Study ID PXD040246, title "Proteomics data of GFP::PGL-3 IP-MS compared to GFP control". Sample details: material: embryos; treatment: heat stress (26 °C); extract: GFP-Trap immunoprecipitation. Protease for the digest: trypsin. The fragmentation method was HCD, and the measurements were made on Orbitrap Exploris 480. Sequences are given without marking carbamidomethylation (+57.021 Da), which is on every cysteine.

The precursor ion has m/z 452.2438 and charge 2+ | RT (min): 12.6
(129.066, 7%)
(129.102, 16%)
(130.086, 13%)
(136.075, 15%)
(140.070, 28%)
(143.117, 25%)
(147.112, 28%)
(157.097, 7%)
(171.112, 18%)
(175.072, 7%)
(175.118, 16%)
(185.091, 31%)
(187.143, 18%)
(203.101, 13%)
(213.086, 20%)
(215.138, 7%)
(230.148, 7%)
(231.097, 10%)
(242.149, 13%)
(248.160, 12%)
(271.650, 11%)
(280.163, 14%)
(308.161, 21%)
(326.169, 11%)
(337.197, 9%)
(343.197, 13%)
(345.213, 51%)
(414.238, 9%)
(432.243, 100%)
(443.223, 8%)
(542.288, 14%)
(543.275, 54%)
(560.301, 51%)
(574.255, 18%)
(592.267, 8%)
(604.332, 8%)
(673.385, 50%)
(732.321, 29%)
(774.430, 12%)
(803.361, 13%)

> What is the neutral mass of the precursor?
The value is 902.473 Da, the product of (m/z − 1.00728) and 2.

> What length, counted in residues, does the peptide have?
It contains 8 residues.

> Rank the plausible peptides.
ETLQSPTK
Match probability: 0.99

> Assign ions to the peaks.
- 129.102: y1-H2O
- 130.086: y1-NH3
- 147.112: y1
- 157.097: internal SP-CO
- 185.091: internal SP
- 187.143: internal TL-CO
- 203.101: a2
- 213.086: b2-H2O
- 215.138: internal TL
- 230.148: y2-H2O
- 231.097: b2
- 242.149: internal LQ
- 248.160: y2
- 271.650: y5-H2O 2+
- 326.169: b3-H2O
- 337.197: y6 2+
- 343.197: internal TLQ
- 345.213: y3
- 414.238: y4-H2O
- 432.243: y4
- 542.288: y5-H2O
- 543.275: y5-NH3
- 560.301: y5
- 673.385: y6
- 774.430: y7

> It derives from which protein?
Chloride intracellular channel exc-4 (exc-4, Q8WQA4), residues 259 to 266.